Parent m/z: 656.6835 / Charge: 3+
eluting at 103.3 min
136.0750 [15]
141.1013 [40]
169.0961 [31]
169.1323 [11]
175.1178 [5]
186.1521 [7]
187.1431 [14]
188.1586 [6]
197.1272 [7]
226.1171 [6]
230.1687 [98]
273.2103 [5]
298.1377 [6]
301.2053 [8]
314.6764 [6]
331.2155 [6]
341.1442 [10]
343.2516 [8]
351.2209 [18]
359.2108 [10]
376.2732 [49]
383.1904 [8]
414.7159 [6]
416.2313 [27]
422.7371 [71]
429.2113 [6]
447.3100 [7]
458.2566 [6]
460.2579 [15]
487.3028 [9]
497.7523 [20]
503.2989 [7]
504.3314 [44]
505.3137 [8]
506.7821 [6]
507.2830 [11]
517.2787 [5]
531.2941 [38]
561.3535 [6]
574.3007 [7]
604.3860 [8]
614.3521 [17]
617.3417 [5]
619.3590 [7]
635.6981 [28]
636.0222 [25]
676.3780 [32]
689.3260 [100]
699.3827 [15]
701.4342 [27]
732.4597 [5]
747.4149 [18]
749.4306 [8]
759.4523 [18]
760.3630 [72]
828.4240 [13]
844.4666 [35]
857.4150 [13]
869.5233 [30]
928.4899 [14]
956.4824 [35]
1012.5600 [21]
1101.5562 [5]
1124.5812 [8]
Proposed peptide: [+229.1629]-ADTGDAPVPAPAGDQK[+229.1629]
Reliability: near certain, 99%
Alternative assignments: n/a
Modifications: a TMT 6/10/11-plex tag on the N-terminus and a TMT 6/10/11-plex tag on K16; Calculated monoisotopic mass: 1967.0366 Da; Intensity explained: 65%; Bonds covered: 15 of 15; From protein: Nucleobindin-1 (Nucb1, Q63083); Location: 420-435; Protein's organism: Rattus norvegicus
Assignments: 141.1013 -> internal-AP-CO, 169.0961 -> internal-AP, 169.1323 -> internal-PV-CO, 197.1272 -> internal-PV, 226.1171 -> internal-PAG, 230.1687 -> cleaved tag, 273.2103 -> a1, 301.2053 -> b1, 341.1442 -> internal-GDAP, 376.2732 -> y1, 383.1904 -> internal-DAPV, 416.2313 -> b2, 422.7371 -> y6^2, 458.2566 -> y7^2, 487.3028 -> y2-NH3, 504.3314 -> y2, 506.7821 -> y8^2, 517.2787 -> b3, 574.3007 -> b4, 619.3590 -> y3, 676.3780 -> y4, 689.3260 -> b5, 747.4149 -> y5, 760.3630 -> b6, 844.4666 -> y6, 857.4150 -> b7, 928.4899 -> a8, 956.4824 -> b8, 1012.5600 -> y8, 1124.5812 -> b10

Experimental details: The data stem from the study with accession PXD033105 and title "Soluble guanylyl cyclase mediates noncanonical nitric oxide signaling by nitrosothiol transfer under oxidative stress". The study covers Mus musculus and Rattus norvegicus. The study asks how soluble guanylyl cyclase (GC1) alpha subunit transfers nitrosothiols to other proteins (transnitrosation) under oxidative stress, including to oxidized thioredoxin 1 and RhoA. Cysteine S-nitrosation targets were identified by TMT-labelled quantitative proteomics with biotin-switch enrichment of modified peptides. Digestion was done with trypsin. Tandem mass spectra were obtained on Q Exactive HF.